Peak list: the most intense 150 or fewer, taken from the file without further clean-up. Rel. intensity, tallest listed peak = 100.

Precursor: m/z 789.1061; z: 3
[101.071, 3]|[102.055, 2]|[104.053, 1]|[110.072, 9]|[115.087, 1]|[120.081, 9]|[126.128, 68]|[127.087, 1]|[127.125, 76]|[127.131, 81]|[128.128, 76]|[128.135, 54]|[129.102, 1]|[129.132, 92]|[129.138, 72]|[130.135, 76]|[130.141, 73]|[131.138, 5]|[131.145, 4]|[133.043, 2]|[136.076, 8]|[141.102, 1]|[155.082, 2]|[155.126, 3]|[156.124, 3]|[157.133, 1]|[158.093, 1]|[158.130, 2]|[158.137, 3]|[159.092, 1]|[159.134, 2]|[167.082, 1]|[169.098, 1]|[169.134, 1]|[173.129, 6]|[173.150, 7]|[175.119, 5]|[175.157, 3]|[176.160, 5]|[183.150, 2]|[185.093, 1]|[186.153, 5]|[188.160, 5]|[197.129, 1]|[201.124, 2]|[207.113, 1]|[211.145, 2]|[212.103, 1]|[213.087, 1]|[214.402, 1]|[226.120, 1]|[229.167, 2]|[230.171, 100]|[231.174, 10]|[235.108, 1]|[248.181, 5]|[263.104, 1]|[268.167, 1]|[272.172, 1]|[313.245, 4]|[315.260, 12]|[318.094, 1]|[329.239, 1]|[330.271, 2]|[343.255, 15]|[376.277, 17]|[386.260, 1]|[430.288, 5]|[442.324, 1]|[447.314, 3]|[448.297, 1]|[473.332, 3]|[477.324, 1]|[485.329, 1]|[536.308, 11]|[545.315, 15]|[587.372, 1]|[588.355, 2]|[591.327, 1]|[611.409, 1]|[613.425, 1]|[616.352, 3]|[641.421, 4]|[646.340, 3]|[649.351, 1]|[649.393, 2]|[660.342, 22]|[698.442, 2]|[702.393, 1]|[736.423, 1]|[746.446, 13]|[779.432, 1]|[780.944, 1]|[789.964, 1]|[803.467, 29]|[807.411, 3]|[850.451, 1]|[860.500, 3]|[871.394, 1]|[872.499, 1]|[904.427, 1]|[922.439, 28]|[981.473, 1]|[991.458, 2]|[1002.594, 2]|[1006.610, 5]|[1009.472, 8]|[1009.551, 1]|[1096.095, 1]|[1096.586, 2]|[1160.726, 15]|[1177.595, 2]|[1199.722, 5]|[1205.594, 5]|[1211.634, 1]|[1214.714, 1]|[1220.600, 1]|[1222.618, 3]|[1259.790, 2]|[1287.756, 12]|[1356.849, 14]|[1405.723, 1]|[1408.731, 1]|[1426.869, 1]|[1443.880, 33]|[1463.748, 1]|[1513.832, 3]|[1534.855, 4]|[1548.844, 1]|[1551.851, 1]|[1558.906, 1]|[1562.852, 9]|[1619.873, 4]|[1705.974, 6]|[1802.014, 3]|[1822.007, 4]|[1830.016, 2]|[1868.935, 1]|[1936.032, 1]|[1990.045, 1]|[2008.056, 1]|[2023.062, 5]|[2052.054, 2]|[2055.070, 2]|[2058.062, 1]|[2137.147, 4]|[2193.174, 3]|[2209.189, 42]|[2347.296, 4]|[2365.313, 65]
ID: (tmt)-LSDDFDSPVK(tmt)GPLC(cam)K(tmt)
Conf.: 0.99
Other candidates: none found
Mods: a TMT 6/10/11-plex tag on the N-terminus, a TMT 6/10/11-plex tag on K10, carbamidomethylation on C14 and a TMT 6/10/11-plex tag on K15
Chemical formula: C97[13C]12H176N21[15N]3O31S
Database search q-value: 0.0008
Source protein: Remodeling and spacing factor 1 (RSF1, Q96T23)
Neutral mass: 2364.296 Da
Order taken from the database: none
Fragment matches: y1 at 376.277 | y2 at 536.308 | y3 at 649.393 | y4 at 746.446 | y5 at 803.467 | y6 at 1160.726 | y7 at 1259.790 | y8 at 1356.849 | y9 at 1443.880 | y10 at 1558.906 | y11 at 1705.974 | y13 at 1936.032 | y14 at 2023.062 | b1 at 343.255 | b2 at 430.288 | b3 at 545.315 | b4 at 660.342 | b5 at 807.411 | b6 at 922.439 | b7 at 1009.472 | b9 at 1205.594 | b10 at 1562.852 | b11 at 1619.873 | b13 at 1830.016 | b14 at 1990.045 | b6-H2O at 904.427 | b7-H2O at 991.458 | b12-NH3++ at 850.451 | a1 at 315.260 | a7 at 981.473 | a9 at 1177.595 | a10 at 1534.855 | a13 at 1802.014 | parent at 2365.313 | int. GP-CO at 127.087 | int. GP at 155.082 | int. SP-H2O at 167.082 | int. PV-CO at 169.134 | int. PL-CO at 183.150 | int. SP at 185.093 | int. PV at 197.129 | int. PL at 211.145 | int. DF-CO at 235.108 | int. DF at 263.104 | int. GPL at 268.167 | int. SDD at 318.094 | int. PVK(tmt)G at 611.409 | int. SPVK(tmt) at 641.421 | Imm-F at 120.081 | Imm-C(cam) at 133.043 | intact tag at 230.171 | reporter at 126.128 | reporter at 127.125 | reporter at 127.131 | reporter at 128.128 | reporter at 128.135 | reporter at 129.132 | reporter at 129.138 | reporter at 130.135 | reporter at 130.141 | reporter at 131.138 | reporter at 131.145 | intact tag isotope at 231.174

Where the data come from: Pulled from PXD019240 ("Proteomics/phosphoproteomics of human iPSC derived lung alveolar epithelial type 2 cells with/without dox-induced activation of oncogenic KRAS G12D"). Derived from Homo sapiens. The sample: strain: iPSC line with NKX2-1 GFP and SFTPC tdTomato reporters; material: iPSC-derived alveolar epithelial type 2 cells; genotype: doxycycline-inducible KRAS G12D in AAVS1; extract: whole proteome; tmt mix: doxycycline vs vehicle. Digestion enzyme: trypsin. Instrument of acquisition: Q Exactive HF-X. Peaks come from MaxQuant's processed lists, in which most multiply charged fragments are given as 1+.